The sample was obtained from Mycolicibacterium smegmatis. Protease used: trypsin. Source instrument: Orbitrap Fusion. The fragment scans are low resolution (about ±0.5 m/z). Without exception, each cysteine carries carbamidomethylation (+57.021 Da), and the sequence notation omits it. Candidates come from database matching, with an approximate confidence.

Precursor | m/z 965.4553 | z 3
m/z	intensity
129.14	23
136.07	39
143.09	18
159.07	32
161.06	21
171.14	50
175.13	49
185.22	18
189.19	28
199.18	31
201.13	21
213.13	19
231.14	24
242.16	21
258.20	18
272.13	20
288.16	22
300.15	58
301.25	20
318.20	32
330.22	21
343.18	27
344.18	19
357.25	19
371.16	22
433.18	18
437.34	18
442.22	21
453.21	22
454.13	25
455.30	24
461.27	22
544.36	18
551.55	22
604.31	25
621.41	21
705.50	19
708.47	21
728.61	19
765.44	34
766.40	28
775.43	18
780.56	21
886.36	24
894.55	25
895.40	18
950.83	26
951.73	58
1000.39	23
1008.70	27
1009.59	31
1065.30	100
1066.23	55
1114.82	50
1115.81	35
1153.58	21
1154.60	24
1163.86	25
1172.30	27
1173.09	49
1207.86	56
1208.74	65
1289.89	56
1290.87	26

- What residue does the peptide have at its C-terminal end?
  R, that is, arginine.

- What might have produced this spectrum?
  TSEYADVLDMFRELAGTTEGSPSYVR (almost certain)

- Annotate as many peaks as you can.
  y1 +R = 175.13, y3 +YV = 437.34, y5 +PS = 621.41, y6 +S = 708.47, y7 +G = 765.44, y8 +E = 894.55, y11 +GTT = 1153.58, y18^2 = 1008.70, y19^2 +L = 1065.30, y20^2 +V = 1114.82, y21^2 +D = 1172.30, y22^2 +A = 1207.86, b2 +TS = 189.19, b3 +E = 318.20, b2-H2O = 171.14, b3-H2O = 300.15, a2 = 161.06, b17^2 or y17^2 = 950.83, immonium Y = 136.07, y8 iso1 = 895.40

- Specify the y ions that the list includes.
  y1, y3, y5, y6, y7, y8, y11, y18, y19, y20, y21 and y22.

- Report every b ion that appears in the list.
  b2 and b3.

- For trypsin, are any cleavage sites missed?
  1: after R12.